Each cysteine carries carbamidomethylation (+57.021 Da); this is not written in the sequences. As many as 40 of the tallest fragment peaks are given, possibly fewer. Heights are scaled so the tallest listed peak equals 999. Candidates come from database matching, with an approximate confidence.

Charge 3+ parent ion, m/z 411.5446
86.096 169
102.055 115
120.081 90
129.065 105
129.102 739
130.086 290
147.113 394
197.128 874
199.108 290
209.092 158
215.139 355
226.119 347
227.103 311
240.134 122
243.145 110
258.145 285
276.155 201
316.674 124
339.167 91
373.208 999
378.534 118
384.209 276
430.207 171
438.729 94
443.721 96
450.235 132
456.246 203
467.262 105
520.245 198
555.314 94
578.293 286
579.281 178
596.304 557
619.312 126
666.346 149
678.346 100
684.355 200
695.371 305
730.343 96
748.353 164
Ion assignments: 147.113 (y1 +K); 276.155 (y2 +E); 373.208 (y3 +P); 520.245 (y4 +M[Oxidation]); 619.312 (y5 +V); 748.353 (y6 +E); 438.729 (y7^2 +K); 129.102 (y1-H2O); 130.086 (y1-NH3); 258.145 (y2-H2O); 456.246 (y4-CH4SO); 555.314 (y5-CH4SO); 684.355 (y6-CH4SO); 730.343 (y6-H2O); 339.167 (b3-H2O); 467.262 (b4-H2O); 596.304 (b5-H2O); 695.371 (b6-H2O); 102.055 (a1); 215.139 (a2); 199.108 (internal-PE-CO); 209.092 (internal-PE-H2O); 227.103 (internal-PE); 243.145 (internal-NK); 86.096 (immonium L/I)
Suggested sequence: ELNKEVM[Oxidation]PEK
Estimated probability: 99%
Alternatives: none in contention
Formula: C52H89N13O19S | Cleavages seen: 7 of 9 | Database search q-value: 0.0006 | Measured neutral mass: 1231.612 Da

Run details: Sample organism: Lathyrus oleraceus. Sample details: material: chloroplast membrane fraction; extract: sucrose gradient membrane fraction, in-gel tryptic digest. The enzyme used for digestion was trypsin. Instrument of acquisition: Orbitrap Eclipse.